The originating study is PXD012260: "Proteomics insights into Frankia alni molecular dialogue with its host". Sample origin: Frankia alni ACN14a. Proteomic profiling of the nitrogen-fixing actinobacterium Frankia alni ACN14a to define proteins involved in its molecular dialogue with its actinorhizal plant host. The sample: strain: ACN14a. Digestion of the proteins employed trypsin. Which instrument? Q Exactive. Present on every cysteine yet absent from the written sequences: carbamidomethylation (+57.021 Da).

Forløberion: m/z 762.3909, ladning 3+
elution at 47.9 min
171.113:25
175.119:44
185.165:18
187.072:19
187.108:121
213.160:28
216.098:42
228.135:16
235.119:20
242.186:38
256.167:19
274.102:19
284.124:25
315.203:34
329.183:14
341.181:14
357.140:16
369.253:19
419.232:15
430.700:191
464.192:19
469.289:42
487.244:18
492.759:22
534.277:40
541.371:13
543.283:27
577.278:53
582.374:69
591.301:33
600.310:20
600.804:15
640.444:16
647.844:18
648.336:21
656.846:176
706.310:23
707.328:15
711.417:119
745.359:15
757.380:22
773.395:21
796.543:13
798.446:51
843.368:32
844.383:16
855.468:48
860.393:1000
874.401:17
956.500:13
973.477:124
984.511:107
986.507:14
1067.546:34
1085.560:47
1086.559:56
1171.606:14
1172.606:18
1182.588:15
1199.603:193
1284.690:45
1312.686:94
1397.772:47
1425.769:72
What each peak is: 175.119: y1 | 185.165: internal VL-28 | 187.072: internal GE | 213.160: internal VL | 216.098: internal TN | 228.135: internal NL | 274.102: internal ESG | 284.124: internal PGE | 329.183: internal TNL | 419.232: b8-18^2 | 430.700: y7^2 | 464.192: y3 | 469.289: b4 | 487.244: y8^2 | 492.759: b9^2 | 534.277: b10-18^2 | 543.283: b10^2 | 577.278: y4 | 582.374: b5 | 591.301: b11-18^2 | 600.310: b11^2 | 600.804: y10^2 | 647.844: b12-18^2 | 648.336: b12-17^2 | 656.846: b12^2 | 711.417: b6 | 798.446: b7 | 843.368: y7-17 | 855.468: b8 | 860.393: y7 | 973.477: y8 | 984.511: b9 | 1067.546: b10-18 | 1085.560: b10 | 1086.559: y9 | 1171.606: a11 | 1172.606: a11 isotope | 1199.603: b11 | 1284.690: a12 | 1312.686: b12 | 1397.772: a13 | 1425.769: b13
Call: RVNVLESGETNLLPGELCER (confident, 99%)
Elemental formula: C95H161N29O34S
Error: +1.2 ppm
Backbone bonds with an ion: 13 of 19
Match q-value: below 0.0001
Protein: DNA-directed RNA polymerase subunit beta' (rpoC, Q0RRS9)
Taxon: Frankia alni
Neutral mass: 2284.151 Da
Order not shown by the fragments: R1-V4, P14-E16, C18-E19